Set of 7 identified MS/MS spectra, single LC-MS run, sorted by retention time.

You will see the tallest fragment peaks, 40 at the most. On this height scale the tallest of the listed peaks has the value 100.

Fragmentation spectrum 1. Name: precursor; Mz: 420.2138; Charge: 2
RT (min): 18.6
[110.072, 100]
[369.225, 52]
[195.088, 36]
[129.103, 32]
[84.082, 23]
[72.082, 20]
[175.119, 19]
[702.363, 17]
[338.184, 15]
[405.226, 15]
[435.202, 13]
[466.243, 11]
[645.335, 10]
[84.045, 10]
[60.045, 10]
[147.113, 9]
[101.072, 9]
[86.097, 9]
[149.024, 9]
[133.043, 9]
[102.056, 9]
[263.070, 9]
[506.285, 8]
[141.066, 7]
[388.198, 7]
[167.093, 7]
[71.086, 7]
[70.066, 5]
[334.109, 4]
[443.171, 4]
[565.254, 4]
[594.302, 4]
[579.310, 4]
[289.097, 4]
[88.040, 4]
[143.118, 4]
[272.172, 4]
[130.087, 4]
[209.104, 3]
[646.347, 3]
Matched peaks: 147.11: y1 +K | 435.20: y3 +C(+57.02)Q | 645.34: y5 +PI | 702.36: y6 +G | 195.09: b2 +HG | 405.23: b4 +PI | 565.25: b5 +C(+57.02) | 129.10: y1-H2O | 130.09: y1-NH3 | 167.09: a2 | 289.10: internal-C(+57.02)Q | 70.07: imm. P | 84.05: imm. Q-NH3 | 84.08: imm. K-NH3 | 86.10: imm. L/I | 101.07: imm. Q | 110.07: imm. H | 133.04: imm. C(cam)
Best match: HGPIC(+57.02)QK
Reliability: 0.99
Theoretical neutral mass: 838.4120 Da; Explained intensity: 59%; Protein's organism: Mus musculus; Order not shown by the fragments: P3-I4

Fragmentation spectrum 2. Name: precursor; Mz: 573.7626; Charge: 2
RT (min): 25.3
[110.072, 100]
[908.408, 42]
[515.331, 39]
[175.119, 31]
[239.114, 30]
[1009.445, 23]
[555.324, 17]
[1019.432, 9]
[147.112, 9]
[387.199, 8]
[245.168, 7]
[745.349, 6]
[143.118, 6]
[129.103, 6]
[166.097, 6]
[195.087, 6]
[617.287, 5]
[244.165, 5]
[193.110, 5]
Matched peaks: 175.12: y1 +R | 387.20: y3 +PD | 617.29: y5 +TE | 745.35: y6 +Q | 908.41: y7 +Y | 239.11: b2 +HT | 110.07: imm. H
Best match: HTYQTEPDR
Reliability: 0.99
Theoretical neutral mass: 1145.5102 Da; Explained intensity: 62%; Protein's organism: Mus musculus; Order not shown by the fragments: H1-T2, T5-E6, P7-D8

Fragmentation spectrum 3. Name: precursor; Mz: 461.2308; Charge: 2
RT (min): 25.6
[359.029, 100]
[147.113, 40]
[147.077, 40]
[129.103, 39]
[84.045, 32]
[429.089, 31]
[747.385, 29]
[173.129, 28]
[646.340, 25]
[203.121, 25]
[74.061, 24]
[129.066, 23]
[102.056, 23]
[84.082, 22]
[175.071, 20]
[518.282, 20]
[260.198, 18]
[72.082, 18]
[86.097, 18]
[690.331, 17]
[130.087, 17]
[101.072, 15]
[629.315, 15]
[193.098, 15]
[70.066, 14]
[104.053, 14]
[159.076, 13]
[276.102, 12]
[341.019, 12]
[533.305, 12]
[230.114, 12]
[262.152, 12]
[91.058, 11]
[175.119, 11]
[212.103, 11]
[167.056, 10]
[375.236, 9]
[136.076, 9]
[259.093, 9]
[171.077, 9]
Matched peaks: 147.11: y1 +K | 260.20: y2 +I | 518.28: y4 +EE | 646.34: y5 +Q | 747.39: y6 +T | 175.07: b2 +SS | 129.10: y1-H2O | 130.09: y1-NH3 | 629.32: y5-NH3 | 147.08: a2 | 74.06: imm. T | 84.05: imm. E-H2O | 84.08: imm. K-NH3 | 86.10: imm. L/I | 101.07: imm. Q | 102.06: imm. E
Best match: SSTQEEIK
Reliability: 0.99
Theoretical neutral mass: 920.4451 Da; Explained intensity: 48%; Protein's organism: Mus musculus; Order not shown by the fragments: none

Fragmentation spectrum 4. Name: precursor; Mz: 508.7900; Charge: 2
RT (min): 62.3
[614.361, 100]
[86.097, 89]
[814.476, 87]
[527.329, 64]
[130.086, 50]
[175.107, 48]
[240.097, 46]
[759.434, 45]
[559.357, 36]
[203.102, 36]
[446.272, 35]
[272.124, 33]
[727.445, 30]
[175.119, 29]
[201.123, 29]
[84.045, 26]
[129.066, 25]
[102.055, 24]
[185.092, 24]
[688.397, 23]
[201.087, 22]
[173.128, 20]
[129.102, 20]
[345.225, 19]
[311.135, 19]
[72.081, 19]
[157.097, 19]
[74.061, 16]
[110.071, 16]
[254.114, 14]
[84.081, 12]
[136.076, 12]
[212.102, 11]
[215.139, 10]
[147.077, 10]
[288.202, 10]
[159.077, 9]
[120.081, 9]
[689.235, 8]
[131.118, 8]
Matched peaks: 175.12: y1 +R | 527.33: y5 | 614.36: y6 +S | 727.45: y7 +I | 814.48: y8 +S | 203.10: b2 +TT | 185.09: b2-H2O | 272.12: b3-H2O | 74.06: a1 | 175.11: a2 | 173.13: internal-SI-CO | 201.12: internal-SI | 86.10: imm. L/I
Best match: TTSISPALAR
Reliability: 0.99
Theoretical neutral mass: 1015.5662 Da; Explained intensity: 52%; Protein's organism: Mus musculus; Order not shown by the fragments: P6-A9
Probable co-eluting peptide: EQAELTGLR (2+, m/z 508.77): 288.20: y2 | 345.23: y3 | 446.27: y4 | 559.36: y5 | 688.40: y6 | 759.43: y7

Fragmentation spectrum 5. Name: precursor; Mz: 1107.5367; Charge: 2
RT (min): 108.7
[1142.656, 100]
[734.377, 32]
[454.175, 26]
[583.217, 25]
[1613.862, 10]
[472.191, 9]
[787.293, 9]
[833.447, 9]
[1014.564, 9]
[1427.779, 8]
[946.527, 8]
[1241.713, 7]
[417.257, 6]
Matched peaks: 417.26: y3 +NRK | 734.38: y6 +TSE | 833.45: y7 +V | 946.53: y8 +L | 1142.66: y10 +PV | 1241.71: y11 +V | 1427.78: y13 +GE | 1613.86: y15 +GE | 472.19: b5 | 787.29: b8 +EGE | 454.18: b5-H2O | 583.22: b6-H2O
Best match: (-17.03)-QMAGTEGEGEVPVLVTSENRK
Reliability: 0.90
Theoretical neutral mass: 2213.0634 Da; Explained intensity: 97%; Protein's organism: Mus musculus; Order not shown by the fragments: Q1-T5, G7-E8, G9-E10, P12-V13, T16-E18, N19-K21

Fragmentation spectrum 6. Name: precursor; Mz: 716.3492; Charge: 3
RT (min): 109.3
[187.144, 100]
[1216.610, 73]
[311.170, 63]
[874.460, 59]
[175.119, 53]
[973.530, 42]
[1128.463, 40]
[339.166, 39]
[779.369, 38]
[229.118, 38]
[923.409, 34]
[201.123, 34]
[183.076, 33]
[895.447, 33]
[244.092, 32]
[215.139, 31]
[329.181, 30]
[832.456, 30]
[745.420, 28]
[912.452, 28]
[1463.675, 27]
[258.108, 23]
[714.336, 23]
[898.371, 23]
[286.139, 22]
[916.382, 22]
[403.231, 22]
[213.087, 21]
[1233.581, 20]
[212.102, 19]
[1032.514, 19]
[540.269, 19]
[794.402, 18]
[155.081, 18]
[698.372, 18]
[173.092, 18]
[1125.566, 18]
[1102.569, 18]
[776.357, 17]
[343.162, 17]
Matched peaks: 175.12: y1 +R | 403.23: y3 +LD | 794.40: y6 +LYD | 895.45: y7 +T | 1032.51: y8 +H | 1233.58: y10 +NS | 1463.68: y12 +TE | 258.11: b3 +EAG | 183.08: b2-H2O | 339.17: b4-H2O | 173.09: a2 | 286.14: internal-GVE
Best match: EAGVEVVTENSHTLYDLDR
Reliability: 0.90
Theoretical neutral mass: 2146.0178 Da; Explained intensity: 26%; Protein's organism: Mus musculus; Order not shown by the fragments: E1-G3, V4-V7, T8-E9, N10-S11, L14-D16, L17-D18

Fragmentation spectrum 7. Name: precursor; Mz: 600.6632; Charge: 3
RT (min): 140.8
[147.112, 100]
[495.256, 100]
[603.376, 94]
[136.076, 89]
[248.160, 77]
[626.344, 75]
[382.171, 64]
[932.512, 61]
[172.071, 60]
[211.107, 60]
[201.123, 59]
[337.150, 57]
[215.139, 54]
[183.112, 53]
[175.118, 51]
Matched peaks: 147.11: y1 +K | 248.16: y2 +T | 603.38: y5 +LLE | 932.51: y8 +NSQ | 626.34: b6 | 211.11: b2-H2O | 382.17: b4-H2O | 495.26: b5-H2O | 201.12: a2 | 172.07: internal-GN
Best match: EVGNLLLENSQLLETK
Reliability: 0.90
Theoretical neutral mass: 1798.9676 Da; Explained intensity: 71%; Protein's organism: Mus musculus; Order not shown by the fragments: E1-L6, L7-E8, N9-Q11, L12-E14

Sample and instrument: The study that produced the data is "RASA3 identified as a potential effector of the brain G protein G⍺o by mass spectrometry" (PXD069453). Source species: Mus musculus. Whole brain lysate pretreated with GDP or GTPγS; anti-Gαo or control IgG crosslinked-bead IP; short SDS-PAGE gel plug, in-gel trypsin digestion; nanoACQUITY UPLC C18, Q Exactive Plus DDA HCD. Experimental condition: material: whole brain lysate immunoprecipitate; treatment: control IgG IP; extract: gel plug in-gel tryptic digest. The digest was prepared with trypsin. Instrument | Q Exactive Plus.